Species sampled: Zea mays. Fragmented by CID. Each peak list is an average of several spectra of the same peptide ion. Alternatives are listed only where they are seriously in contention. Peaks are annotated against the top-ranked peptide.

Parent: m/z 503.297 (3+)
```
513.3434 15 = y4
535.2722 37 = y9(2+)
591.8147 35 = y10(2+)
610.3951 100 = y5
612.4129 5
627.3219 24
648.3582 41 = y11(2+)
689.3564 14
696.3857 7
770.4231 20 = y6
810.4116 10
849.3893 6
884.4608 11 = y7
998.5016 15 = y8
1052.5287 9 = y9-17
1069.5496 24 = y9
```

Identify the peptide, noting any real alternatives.
LVIIANNC[+57.0215]PPLRK
Reliability: high
Runners-up: none